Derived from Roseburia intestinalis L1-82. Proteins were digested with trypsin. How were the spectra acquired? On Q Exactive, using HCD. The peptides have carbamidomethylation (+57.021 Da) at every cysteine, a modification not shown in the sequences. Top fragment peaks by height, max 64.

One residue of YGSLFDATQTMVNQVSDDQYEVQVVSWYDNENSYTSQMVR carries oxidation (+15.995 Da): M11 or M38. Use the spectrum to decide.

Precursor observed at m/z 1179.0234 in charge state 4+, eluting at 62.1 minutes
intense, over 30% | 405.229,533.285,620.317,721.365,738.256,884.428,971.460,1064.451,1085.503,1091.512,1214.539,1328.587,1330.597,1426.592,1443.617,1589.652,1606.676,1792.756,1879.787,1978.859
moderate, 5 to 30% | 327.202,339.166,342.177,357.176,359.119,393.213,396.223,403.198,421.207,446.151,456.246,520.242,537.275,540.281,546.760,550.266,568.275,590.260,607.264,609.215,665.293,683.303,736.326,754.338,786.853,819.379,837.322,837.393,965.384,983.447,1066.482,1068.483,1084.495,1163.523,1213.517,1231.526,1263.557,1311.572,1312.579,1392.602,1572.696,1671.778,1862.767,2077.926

The observation of y5 at 620.317, y6 at 721.365 and y12 at 1443.617 is consistent with M11 and inconsistent with M38. The modification is assigned to M11: YGSLFDATQTM[Oxidation]VNQVSDDQYEVQVVSWYDNENSYTSQMVR.

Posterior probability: 99%
Assigned peaks: y3 +MVR 405.229, y4 +Q 533.285, y5 +S 620.317, y6 +T 721.365, y7 +Y 884.428, y8 +S 971.460, y9 +N 1085.503, y10 +E 1214.539, y11 +N 1328.587, y12 +D 1443.617, y13 +Y 1606.676, y14 +W 1792.756, y15 +S 1879.787, y16 +V 1978.859, y17 +V 2077.926, b4 421.207, b5 +F 568.275, b6 +D 683.303, b7 +A 754.338, b9 +TQ 983.447, b10 +T 1084.495, b11 +M[Oxidation] 1231.526, b12 +V 1330.597, b14 +NQ 1572.696, b15 +V 1671.778, y9-17 1068.483, y11-17 1311.572, y12-17 1426.592, y13-17 1589.652, y15-17 1862.767, b4-18 403.198, b5-18 550.266, b6-18 665.293, b7-18 736.326, b10-18 1066.482, b11-18 1213.517, b12-18 1312.579, a4 393.213, a5 540.281, int(VQV) 327.202, int(EVQ-18) 339.166, int(VNQ) 342.177, int(EVQ) 357.176, int(DDQ) 359.119, int(SDDQ) 446.151, int(EVQV) 456.246, int(QYEV) 520.242